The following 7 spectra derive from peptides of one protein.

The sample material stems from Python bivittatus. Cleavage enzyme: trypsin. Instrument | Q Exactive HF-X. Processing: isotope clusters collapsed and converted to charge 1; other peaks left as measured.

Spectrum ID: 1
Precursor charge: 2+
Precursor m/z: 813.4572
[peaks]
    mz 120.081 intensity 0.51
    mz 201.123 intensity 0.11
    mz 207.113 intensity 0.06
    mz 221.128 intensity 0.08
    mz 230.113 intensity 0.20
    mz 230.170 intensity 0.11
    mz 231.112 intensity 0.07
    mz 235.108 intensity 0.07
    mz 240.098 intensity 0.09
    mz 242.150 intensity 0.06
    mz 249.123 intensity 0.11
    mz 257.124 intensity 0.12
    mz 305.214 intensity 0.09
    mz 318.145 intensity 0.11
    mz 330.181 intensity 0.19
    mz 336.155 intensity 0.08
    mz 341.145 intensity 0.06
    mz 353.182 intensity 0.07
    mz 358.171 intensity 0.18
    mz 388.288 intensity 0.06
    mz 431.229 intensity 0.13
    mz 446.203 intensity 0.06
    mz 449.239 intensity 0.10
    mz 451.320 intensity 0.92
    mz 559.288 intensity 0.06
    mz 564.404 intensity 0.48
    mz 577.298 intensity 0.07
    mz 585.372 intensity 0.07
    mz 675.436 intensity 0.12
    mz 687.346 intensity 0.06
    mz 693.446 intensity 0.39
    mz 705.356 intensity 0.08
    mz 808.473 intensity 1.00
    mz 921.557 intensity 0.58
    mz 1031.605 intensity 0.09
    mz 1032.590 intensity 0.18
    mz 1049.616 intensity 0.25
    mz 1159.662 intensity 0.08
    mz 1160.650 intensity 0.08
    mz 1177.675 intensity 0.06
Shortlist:
1. LSFTQQIDELK(+304.21) (99%)
Interpreted peaks:
- y_4, 808.473
- y_1, 451.320
- y_5, 921.557
- immonium F, 120.081
- y_2, 564.404
- y_3, 693.446
- y_6, 1049.616
- TQ internal, 230.113
- b_3-H2O, 330.181
- TQQ internal, 358.171
- y_6-NH3, 1032.590
- b_4-H2O, 431.229
- y_3-H2O, 675.436
- QQ internal, 257.124
- b_2, 201.123
- FT internal, 249.123
- SFT-H2O internal, 318.145
- b_4, 449.239
- cleaved tag, 305.214
- y_6-H2O, 1031.605
- y_7-NH3, 1160.650
- b_6, 705.356
- SFT internal, 336.155
- FT-CO internal, 221.128
- y_7-H2O, 1159.662
- FT-H2O internal, 231.112
- SF internal, 235.108
- b_5, 577.298
- SF-CO internal, 207.113
- b_5-H2O, 559.288
- QI internal, 242.150
- b_6-H2O, 687.346
- y_7, 1177.675

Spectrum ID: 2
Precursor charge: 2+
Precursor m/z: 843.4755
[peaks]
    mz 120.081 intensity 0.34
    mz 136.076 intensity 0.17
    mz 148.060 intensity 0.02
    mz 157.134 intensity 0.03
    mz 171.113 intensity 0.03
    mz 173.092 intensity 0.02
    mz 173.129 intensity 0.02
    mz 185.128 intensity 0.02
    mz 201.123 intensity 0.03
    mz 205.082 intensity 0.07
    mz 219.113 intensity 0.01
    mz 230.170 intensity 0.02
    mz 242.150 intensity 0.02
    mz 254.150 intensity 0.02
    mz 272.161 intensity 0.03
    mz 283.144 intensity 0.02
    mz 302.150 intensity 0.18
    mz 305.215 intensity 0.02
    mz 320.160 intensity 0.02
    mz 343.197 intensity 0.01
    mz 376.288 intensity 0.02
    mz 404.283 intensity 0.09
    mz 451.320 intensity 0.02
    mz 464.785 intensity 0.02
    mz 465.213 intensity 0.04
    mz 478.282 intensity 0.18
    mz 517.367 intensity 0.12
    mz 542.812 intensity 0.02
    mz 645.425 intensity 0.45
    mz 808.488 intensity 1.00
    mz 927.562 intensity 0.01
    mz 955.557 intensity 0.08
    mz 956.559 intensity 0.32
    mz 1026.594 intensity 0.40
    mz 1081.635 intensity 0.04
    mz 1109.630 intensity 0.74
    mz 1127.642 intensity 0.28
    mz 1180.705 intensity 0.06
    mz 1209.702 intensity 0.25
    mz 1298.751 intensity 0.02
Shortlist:
1. (+304.21)-VIQYFATVAAIGE (99%)
Interpreted peaks:
- b_4, 808.488
- b_7-H2O, 1109.630
- b_3, 645.425
- b_6, 1026.594
- immonium F, 120.081
- b_7, 1127.642
- FAT-H2O internal, 302.150
- immonium Y, 136.076
- b_2, 517.367
- b_1, 404.283
- b_5, 955.557
- y_2, 205.082
- TV internal, 201.123
- AI-CO internal, 157.134
- ATV internal, 272.161
- VA internal, 171.113
- y_1, 148.060
- AT internal, 173.092
- cleaved tag, 305.215
- IQ internal, 242.150
- ATV-H2O internal, 254.150
- AI internal, 185.128
- FAT internal, 320.160
- TV-CO internal, 173.129
- a_1, 376.288
- FA internal, 219.113
- a_5, 927.562
- ATVA internal, 343.197

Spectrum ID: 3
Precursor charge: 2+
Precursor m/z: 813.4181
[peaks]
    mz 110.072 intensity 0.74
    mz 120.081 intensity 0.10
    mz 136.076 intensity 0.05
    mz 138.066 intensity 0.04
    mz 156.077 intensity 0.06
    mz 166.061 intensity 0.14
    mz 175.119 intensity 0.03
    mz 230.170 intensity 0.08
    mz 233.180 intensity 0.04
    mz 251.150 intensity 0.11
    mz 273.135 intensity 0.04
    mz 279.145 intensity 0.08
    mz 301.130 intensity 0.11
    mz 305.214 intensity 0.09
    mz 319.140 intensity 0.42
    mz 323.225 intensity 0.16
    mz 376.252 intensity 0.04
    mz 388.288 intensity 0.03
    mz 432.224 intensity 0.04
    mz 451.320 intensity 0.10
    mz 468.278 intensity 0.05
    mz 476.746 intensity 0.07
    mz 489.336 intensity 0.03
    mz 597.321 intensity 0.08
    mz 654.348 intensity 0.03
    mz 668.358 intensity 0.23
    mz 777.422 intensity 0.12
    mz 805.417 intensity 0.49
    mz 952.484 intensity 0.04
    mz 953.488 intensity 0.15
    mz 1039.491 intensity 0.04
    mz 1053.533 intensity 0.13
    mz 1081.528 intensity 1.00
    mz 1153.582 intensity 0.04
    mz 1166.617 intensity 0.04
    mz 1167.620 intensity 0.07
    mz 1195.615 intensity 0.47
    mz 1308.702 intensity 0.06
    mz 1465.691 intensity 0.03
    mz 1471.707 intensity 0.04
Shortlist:
1. (+304.21)-YEAHFELLHY (99%)
Interpreted peaks:
- b_6, 1081.528
- immonium H, 110.072
- b_4, 805.417
- y_2, 319.140
- b_3, 668.358
- a_6, 1053.533
- a_4, 777.422
- LH internal, 251.150
- y_2-H2O, 301.130
- immonium F, 120.081
- cleaved tag, 305.214
- b_2, 597.321
- b_5²⁺, 476.746
- immonium Y, 136.076
- b_1, 468.278
- y_3, 432.224
- b_5, 952.484
- b_8²⁺, 654.348

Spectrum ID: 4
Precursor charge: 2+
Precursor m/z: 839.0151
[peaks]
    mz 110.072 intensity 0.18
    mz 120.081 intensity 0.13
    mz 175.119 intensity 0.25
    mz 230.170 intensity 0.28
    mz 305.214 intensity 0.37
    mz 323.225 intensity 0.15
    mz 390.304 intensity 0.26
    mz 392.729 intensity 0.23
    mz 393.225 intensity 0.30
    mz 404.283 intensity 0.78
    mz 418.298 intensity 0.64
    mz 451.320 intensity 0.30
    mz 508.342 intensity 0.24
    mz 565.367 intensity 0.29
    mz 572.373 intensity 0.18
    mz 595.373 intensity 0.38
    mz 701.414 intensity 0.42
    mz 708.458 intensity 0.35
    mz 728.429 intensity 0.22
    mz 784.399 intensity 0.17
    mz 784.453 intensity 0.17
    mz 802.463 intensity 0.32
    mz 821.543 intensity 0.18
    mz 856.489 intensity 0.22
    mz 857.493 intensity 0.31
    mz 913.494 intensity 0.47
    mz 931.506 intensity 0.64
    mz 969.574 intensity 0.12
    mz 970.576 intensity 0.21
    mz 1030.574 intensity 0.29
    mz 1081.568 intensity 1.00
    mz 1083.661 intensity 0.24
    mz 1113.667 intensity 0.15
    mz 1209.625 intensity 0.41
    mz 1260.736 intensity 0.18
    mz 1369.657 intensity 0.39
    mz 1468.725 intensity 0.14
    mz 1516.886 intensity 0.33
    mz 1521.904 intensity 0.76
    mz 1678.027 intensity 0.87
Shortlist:
1. (+304.21)-IFYQILSGK(+304.21) (99%)
Interpreted peaks:
- b_1, 418.298
- y_3, 595.373
- cleaved tag, 305.214
- y_4, 708.458
- y_1, 451.320
- b_2, 565.367
- a_1, 390.304
- y_2, 508.342
- b_3, 728.429
- b_4, 856.489
- y_5, 821.543
- immonium F, 120.081
- b_5, 969.574

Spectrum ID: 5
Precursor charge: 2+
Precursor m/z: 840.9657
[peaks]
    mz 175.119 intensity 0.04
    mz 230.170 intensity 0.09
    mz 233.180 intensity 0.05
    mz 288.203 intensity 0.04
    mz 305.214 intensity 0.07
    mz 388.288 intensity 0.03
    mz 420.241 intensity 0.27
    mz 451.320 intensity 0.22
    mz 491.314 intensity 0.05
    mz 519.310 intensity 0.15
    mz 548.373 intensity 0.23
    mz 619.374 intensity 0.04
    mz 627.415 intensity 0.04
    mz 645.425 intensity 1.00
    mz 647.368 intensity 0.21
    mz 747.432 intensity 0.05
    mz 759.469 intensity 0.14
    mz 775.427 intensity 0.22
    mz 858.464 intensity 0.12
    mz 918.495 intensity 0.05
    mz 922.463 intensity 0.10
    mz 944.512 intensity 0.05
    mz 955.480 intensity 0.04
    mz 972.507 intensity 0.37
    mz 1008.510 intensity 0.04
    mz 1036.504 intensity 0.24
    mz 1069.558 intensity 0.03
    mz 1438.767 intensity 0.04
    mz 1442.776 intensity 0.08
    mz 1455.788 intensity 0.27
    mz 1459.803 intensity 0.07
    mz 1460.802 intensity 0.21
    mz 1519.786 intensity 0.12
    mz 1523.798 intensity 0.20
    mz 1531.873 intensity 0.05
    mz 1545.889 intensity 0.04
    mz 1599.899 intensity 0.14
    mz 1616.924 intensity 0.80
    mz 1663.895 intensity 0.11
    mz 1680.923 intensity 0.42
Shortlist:
1. (+304.21)-DVQQM(+15.99)NPPK(+304.21) (99%)
Interpreted peaks:
- y_3, 645.425
- precursor, 1680.923
- b_6-CH4SO, 972.507
- b_1, 420.241
- b_6, 1036.504
- y_2, 548.373
- y_1, 451.320
- b_4, 775.427
- b_3, 647.368
- b_2, 519.310
- y_4, 759.469
- b_5-CH4SO, 858.464
- b_5, 922.463
- cleaved tag, 305.214
- a_2, 491.314
- a_4, 747.432
- y_3-H2O, 627.415
- a_6, 1008.510
- a_3, 619.374
- b_7-CH4SO, 1069.558

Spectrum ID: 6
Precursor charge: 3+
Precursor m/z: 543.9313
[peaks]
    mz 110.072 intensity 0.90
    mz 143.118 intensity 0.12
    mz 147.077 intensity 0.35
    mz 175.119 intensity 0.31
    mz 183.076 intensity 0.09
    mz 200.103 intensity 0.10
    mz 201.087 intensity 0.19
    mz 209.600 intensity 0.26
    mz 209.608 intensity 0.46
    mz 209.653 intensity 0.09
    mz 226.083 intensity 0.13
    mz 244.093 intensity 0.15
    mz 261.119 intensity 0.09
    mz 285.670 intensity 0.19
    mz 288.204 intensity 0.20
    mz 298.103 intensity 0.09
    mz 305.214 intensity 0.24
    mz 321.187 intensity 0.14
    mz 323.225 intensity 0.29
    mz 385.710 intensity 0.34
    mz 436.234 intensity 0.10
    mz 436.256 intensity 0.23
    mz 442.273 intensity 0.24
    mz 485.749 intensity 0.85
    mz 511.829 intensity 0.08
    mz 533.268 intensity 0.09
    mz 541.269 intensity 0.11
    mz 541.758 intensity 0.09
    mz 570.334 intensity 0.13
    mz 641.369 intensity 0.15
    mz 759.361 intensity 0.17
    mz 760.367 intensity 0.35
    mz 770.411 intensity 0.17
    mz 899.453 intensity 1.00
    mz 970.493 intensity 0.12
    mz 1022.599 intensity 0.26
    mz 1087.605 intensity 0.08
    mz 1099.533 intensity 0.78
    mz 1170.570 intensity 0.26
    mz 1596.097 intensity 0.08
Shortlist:
1. (+304.21)-HQAEEAEAQANQ (99%)
Interpreted peaks:
- b_5, 899.453
- immonium H, 110.072
- b_6²⁺, 485.749
- b_7, 1099.533
- y_1, 147.077
- b_4²⁺, 385.710
- b_8, 1170.570
- b_1, 442.273
- cleaved tag, 305.214
- AE internal, 201.087
- b_2²⁺, 285.670
- b_4, 770.411
- y_2-NH3, 244.093
- b_3, 641.369
- b_3²⁺, 321.187
- b_2, 570.334
- b_6, 970.493
- b_7-H2O²⁺, 541.269
- QA internal, 200.103
- AE-H2O internal, 183.076
- y_2, 261.119
- b_7-NH3²⁺, 541.758

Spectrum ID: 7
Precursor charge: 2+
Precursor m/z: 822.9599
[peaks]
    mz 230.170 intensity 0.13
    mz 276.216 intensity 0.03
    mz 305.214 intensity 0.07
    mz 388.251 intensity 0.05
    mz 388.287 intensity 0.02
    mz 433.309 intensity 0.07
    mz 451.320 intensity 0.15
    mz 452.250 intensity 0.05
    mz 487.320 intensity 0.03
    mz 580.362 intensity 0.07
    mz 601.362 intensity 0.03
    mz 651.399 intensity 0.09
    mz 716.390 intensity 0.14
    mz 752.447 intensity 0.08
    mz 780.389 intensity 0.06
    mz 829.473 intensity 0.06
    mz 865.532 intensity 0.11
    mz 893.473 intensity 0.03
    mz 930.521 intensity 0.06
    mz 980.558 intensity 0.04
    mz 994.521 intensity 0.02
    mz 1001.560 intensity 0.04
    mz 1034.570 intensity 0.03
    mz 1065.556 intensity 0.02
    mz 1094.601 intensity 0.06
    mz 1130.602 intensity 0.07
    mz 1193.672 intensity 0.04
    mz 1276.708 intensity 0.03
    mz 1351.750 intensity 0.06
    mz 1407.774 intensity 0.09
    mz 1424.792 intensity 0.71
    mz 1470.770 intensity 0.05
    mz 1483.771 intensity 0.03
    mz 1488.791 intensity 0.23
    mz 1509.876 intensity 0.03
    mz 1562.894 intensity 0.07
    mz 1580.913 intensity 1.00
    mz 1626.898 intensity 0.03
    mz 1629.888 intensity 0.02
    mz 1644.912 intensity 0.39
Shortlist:
1. (+304.21)-M(+15.99)VNDLTAQ(+0.98)K(+304.21) (99%)
Interpreted peaks:
- precursor, 1644.912
- y_1, 451.320
- b_4-CH4SO, 716.390
- y_5, 865.532
- y_3, 651.399
- y_4, 752.447
- cleaved tag, 305.214
- y_2, 580.362
- b_8-CH4SO, 1130.602
- y_1-H2O, 433.309
- b_4, 780.389
- y_7, 1094.601
- b_5-CH4SO, 829.473
- b_6-CH4SO, 930.521
- b_1, 452.250
- y_8, 1193.672
- b_7-CH4SO, 1001.560
- y_6, 980.558
- b_2-CH4SO, 487.320
- b_5, 893.473
- b_3-CH4SO, 601.362
- b_6, 994.521
- b_7, 1065.556

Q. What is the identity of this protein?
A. Myosin heavy chain, cardiac muscle isoform isoform X3 (LOC103050634, A0A9F2QWV4).